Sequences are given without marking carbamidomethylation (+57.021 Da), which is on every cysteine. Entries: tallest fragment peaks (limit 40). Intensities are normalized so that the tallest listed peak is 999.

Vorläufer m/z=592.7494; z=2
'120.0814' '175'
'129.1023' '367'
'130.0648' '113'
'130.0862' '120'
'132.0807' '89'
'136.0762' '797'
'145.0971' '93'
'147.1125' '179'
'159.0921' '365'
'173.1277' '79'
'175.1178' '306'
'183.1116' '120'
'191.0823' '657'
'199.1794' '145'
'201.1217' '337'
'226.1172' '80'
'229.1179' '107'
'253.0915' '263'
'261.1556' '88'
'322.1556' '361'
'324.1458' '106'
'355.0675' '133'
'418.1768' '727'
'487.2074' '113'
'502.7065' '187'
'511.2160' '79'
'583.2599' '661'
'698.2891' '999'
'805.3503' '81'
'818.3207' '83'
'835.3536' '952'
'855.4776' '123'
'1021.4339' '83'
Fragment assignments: 698.2891 is y(5), 835.3536 is y(6), 136.0762 is imm(Y), 418.1768 is y(6)++, 583.2599 is y(4), 159.0921 is imm(W), 322.1556 is a(2), 175.1178 is y(1), 253.0915 is int. HD, 502.7065 is y(7)-NH3++, 120.0814 is imm(F), 487.2074 is b(3), 324.1458 is int. WH, 818.3207 is y(6)-NH3, 1021.4339 is y(7), 511.2160 is y(7)++
Best match: YWHDTCFR - secure
Monoisotopic mass: 1183.4869 Da | Intensity explained: 68% | Cleavages seen: 5 of 7 | Order taken from the database: T5-F7

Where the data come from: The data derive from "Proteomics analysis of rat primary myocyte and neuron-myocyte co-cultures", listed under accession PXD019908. Organism(s): Rattus norvegicus. The enzyme used for digestion was trypsin. What were the spectra measured on? Q Exactive.